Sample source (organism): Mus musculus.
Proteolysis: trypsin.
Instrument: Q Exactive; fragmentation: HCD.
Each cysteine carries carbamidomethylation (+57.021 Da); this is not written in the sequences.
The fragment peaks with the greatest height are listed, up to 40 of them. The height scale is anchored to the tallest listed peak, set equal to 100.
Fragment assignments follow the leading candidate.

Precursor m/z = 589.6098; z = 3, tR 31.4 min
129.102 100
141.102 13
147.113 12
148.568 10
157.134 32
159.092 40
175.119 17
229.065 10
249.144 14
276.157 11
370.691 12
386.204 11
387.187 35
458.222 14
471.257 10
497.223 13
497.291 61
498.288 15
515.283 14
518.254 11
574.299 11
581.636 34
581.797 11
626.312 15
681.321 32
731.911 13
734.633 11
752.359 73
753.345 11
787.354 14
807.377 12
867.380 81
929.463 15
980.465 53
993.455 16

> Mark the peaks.
y1 147.113, y2 276.157, y4 518.254, y5 681.321, y6 752.359, y7 867.380, y8 980.465, b6 787.354, y1-H2O 129.102, y3-H2O 386.204, y3-NH3 387.187, b2-NH3 229.065, K(gg)LD internal 471.257

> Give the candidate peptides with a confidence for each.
{"MNGNQK(gg)LDAYNQEK": 0.99}

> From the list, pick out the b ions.
b6.

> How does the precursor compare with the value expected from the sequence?
Expected m/z 589.6091; deviation +1.3 ppm.